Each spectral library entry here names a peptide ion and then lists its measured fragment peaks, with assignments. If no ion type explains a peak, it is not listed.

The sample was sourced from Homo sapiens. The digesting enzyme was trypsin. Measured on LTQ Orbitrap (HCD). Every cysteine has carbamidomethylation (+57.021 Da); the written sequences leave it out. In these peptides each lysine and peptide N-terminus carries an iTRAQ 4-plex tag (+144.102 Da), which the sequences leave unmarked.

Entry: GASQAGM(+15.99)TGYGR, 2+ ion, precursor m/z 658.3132
peak 136.076 / 3 <immonium Y>
peak 158.092 / 2 <y1-NH3>
peak 175.119 / 2 <y1>
peak 245.177 / 4 <a2>
peak 273.171 / 4 <b2>
peak 332.208 / 3 <a3>
peak 342.192 / 10 <b3-H2O>
peak 360.203 / 3 <b3>
peak 452.225 / 11 <y4>
peak 460.267 / 3 <a4>
peak 470.251 / 9 <b4-H2O>
peak 488.261 / 16 <b4>
peak 536.245 / 2 <y5-NH3>
peak 553.273 / 5 <y5>
peak 559.299 / 7 <b5>
peak 616.320 / 3 <b6>
peak 626.314 / 100 <prec-CH4SO++>
peak 636.307 / 2 <y6-CH4SO>
peak 649.305 / 4 <prec-H2O++>
peak 693.331 / 9 <y7-CH4SO>
peak 699.357 / 2 <b7-CH4SO>
peak 757.327 / 3 <y7>
peak 764.368 / 8 <y8-CH4SO>
peak 828.363 / 2 <y8>
Probability: 0.99

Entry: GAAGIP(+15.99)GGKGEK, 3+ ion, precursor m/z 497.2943
peak 129.066 / 2 <internal-AG>
peak 145.108 / 4 <intact tag>
peak 174.135 / 4 <a1>
peak 202.130 / 6 <b1>
peak 245.173 / 5 <a2>
peak 273.168 / 8 <b2>
peak 291.215 / 14 <y1>
peak 316.210 / 4 <a3>
peak 344.205 / 11 <b3>
peak 373.232 / 2 <a4>
peak 375.241 / 3 <y4++>
peak 401.227 / 33 <b4>
peak 403.752 / 6 <y5++>
peak 432.263 / 4 <y6++>
peak 477.279 / 11 <y3>
peak 479.783 / 3 <y7-H2O++>
peak 486.316 / 13 <a5>
peak 488.787 / 100 <y7++>
peak 491.292 / 4 <prec-H2O+++>
peak 500.295 / 4 <internal-P(+15.99)GGK>
peak 507.302 / 3 <b9++>
peak 514.311 / 13 <b5>
peak 545.328 / 2 <y8++>
peak 573.840 / 4 <y9++>
peak 600.334 / 4 <b11++>
peak 609.357 / 5 <y10++>
peak 644.878 / 3 <y11++>
peak 686.359 / 5 <internal-P(+15.99)GGKGE>
peak 976.566 / 8 <y7>
Probability: 0.90

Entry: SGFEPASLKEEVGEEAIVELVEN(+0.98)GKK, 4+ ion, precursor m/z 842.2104
peak 120.081 / 14 <immonium F>
peak 145.108 / 12 <intact tag>
peak 187.071 / 4 <internal-GE>
peak 229.118 / 5 <internal-EV>
peak 291.216 / 33 <y1>
peak 310.721 / 100 <y3++>
peak 330.227 / 5 <internal-GK>
peak 368.235 / 18 <y4++>
peak 408.237 / 24 <a3>
peak 423.751 / 7 <y5-H2O++>
peak 432.756 / 11 <y5++>
peak 436.231 / 13 <b3>
peak 482.290 / 15 <y6++>
peak 537.278 / 4 <a4>
peak 538.831 / 8 <y7++>
peak 563.415 / 5 <y2>
peak 565.275 / 33 <b4>
peak 603.346 / 13 <b9++>
peak 620.435 / 46 <y3>
peak 652.889 / 7 <y9++>
peak 667.864 / 4 <b10++>
peak 668.365 / 6 <b10++ isotope>
peak 732.386 / 12 <b11++>
peak 732.886 / 16 <b11++ isotope>
peak 735.462 / 30 <y4>
peak 781.920 / 14 <b12++>
peak 810.427 / 4 <b13++>
peak 846.495 / 5 <y5-H2O>
peak 864.510 / 7 <y5>
Probability: 0.99